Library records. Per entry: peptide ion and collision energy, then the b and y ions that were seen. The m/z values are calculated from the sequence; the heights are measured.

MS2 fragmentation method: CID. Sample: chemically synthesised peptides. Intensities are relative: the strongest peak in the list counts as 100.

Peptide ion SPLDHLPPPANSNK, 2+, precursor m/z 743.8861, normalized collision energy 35
298.1761,1 (b(3))
348.1878,2 (y(3))
413.2031,4 (b(4))
462.2307,2 (y(4))
533.2678,4 (y(5))
537.7881,4 (y(10)²⁺)
550.2620,8 (b(5))
570.2958,2 (b(11)²⁺)
595.3016,4 (y(11)²⁺)
630.3206,5 (y(6))
651.8437,7 (y(12)²⁺)
663.3461,66 (b(6))
670.8333,2 (b(13)²⁺)
700.3701,6 (y(13)²⁺)
727.3734,16 (y(7))
760.3988,3 (b(7))
824.4261,100 (y(8))
937.5101,9 (y(9))
954.5043,1 (b(9))
1025.5415,1 (b(10))
1074.5691,5 (y(10))
1139.5844,2 (b(11))
1189.5961,2 (y(11))
1340.6593,2 (b(13))

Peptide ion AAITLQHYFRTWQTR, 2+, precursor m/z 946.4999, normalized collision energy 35
276.1666,8 (y(2))
357.2133,33 (b(4))
368.2110,4 (b(7)²⁺)
404.2252,14 (y(3))
449.7427,6 (b(8)²⁺)
470.2973,14 (b(5))
497.7645,10 (y(7)²⁺)
523.2769,6 (b(9)²⁺)
579.2961,12 (y(8)²⁺)
590.3045,55 (y(4))
598.3559,10 (b(6))
601.3275,18 (b(10)²⁺)
647.8256,24 (y(9)²⁺)
651.8513,27 (b(11)²⁺)
691.3522,100 (y(5))
711.8549,4 (y(10)²⁺)
735.4148,43 (b(7))
744.8909,6 (b(12)²⁺)
768.3969,37 (y(11)²⁺)
808.9202,49 (b(13)²⁺)
818.9208,47 (y(12)²⁺)
847.4533,14 (y(6))
859.4441,59 (b(14)²⁺)
875.4628,41 (y(13)²⁺)
898.4781,71 (b(8))
910.9814,73 (y(14)²⁺)
994.5217,10 (y(7))
1045.5465,29 (b(9))
1157.5851,27 (y(8))
1201.6477,57 (b(10))
1294.6439,6 (y(9))
1302.6953,31 (b(11))
1422.7025,4 (y(10))
1488.7747,16 (b(12))
1535.7866,4 (y(11))
1616.8333,22 (b(13))
1717.8809,31 (b(14))

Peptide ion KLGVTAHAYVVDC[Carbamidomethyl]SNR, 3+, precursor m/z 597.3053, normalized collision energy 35
242.1863,3 (b(2))
268.6159,1 (y(4)²⁺)
289.1619,2 (y(2))
299.2078,1 (b(3))
326.1294,1 (y(5)²⁺)
354.2136,23 (b(7)²⁺)
376.1939,11 (y(3))
389.7321,32 (b(8)²⁺)
398.2762,4 (b(4))
425.1978,3 (y(7)²⁺)
471.2638,58 (b(9)²⁺)
499.3239,3 (b(5))
506.7295,16 (y(8)²⁺)
520.7980,83 (b(10)²⁺)
536.2245,31 (y(4))
542.2480,7 (y(9)²⁺)
570.3610,47 (b(6))
610.7775,4 (y(10)²⁺)
627.8457,27 (b(12)²⁺)
646.2960,2 (y(11)²⁺)
651.2515,46 (y(5))
696.8199,6 (y(12)²⁺)
707.4199,14 (b(7))
746.3541,5 (y(13)²⁺)
750.3199,71 (y(6))
751.3770,25 (b(14)²⁺)
774.8648,68 (y(14)²⁺)
778.4570,9 (b(8))
808.3985,2 (b(15)²⁺)
831.4069,100 (y(15)²⁺)
849.3883,31 (y(7))
941.5203,3 (b(9))
1012.4517,22 (y(8))
1040.5887,4 (b(10))
1083.4888,8 (y(9))
1220.5477,3 (y(10))

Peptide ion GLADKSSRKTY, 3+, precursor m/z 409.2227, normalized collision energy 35
171.1128,7 (b(2))
182.0812,1 (y(1))
242.1499,2 (b(3))
283.1288,1 (y(2))
357.1768,2 (b(4))
371.1981,2 (y(6)²⁺)
435.2456,18 (y(7)²⁺)
472.2696,4 (b(9)²⁺)
492.7591,8 (y(8)²⁺)
522.7935,2 (b(10)²⁺)
528.2776,100 (y(9)²⁺)
741.3890,2 (y(6))

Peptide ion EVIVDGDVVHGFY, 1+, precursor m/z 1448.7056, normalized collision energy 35
441.2708,3 (b(4))
523.2300,27 (y(4))
556.2977,1 (b(5))
613.3192,2 (b(6))
622.2984,12 (y(5))
721.3668,13 (y(6))
728.3461,7 (b(7))
827.4146,18 (b(8))
836.3937,2 (y(7))
893.4152,56 (y(8))
926.4829,14 (b(9))
1008.4421,11 (y(9))
1063.5419,61 (b(10))
1107.5105,12 (y(10))
1120.5634,43 (b(11))
1220.5946,12 (y(11))
1267.6317,100 (b(12))
1319.6631,4 (y(12))